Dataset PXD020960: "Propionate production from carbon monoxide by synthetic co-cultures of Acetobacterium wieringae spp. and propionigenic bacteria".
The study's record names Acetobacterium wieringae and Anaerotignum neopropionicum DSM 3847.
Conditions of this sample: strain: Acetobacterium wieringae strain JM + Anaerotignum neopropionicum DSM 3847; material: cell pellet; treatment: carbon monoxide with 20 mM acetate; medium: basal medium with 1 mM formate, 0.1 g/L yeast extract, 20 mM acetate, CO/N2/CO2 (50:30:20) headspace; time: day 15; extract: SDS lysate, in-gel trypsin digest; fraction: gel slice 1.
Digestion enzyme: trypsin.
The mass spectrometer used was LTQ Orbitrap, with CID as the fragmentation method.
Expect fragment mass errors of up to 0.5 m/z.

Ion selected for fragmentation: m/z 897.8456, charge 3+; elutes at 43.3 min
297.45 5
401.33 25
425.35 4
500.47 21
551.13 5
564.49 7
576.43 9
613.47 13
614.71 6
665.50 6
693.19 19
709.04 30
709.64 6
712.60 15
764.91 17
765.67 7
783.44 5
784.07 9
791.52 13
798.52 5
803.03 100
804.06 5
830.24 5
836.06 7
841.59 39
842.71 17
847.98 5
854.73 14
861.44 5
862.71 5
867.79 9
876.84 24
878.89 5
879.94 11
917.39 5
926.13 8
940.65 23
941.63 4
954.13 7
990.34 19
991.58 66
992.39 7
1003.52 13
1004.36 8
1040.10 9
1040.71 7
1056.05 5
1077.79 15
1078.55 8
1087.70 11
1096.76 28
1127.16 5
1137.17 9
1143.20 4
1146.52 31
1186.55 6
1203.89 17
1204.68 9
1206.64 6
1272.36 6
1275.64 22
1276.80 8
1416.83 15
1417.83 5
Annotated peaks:
ion	m/z
y_3 +PER	401.33
y_4 +V	500.47
y_5 +L	613.47
y_6 +V	712.60
y_7 +E	841.59
y_8 +V	940.65
y_9 +H	1077.79
y_10 +E	1206.64
y_12 +PI	1416.83
y_12^2+	709.04
y_17^2+	991.58
y_18^2+ +K	1056.05
y_21^2+ +PQA	1203.89
y_21^3+	803.03
y_22^3+ +V	836.06
b_12	1275.64
b_16^2+	876.84
b_17^2+ +V	926.13
b_19^2+ +EV	1040.10
b_20^2+ +L	1096.76
b_21^2+ +V	1146.52
b_6-H2O	564.49
b_16-H2O^2+	867.79
b_20-H2O^2+	1087.70
b_21-H2O^2+	1137.17
y_7 M+1	842.71
y_8 M+1	941.63
b_12 M+1	1276.80
y_12 M+1	1417.83
Top candidate: EGVPQAKPILLEPIEHVEVLVPER
ID confidence: confident, 99%
Formula: C123H203N31O36; Calculated monoisotopic mass: 2690.5007 Da; Precursor error: +5.3 ppm; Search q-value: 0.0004; Protein match: Elongation factor G (fusA_1, A0A136WF04); Protein positions: 587-610; Organism: Anaerotignum neopropionicum; Order not fixed by the main ion series: E1-G2, P4-A6, P8-E12, P13-I14, P22-R24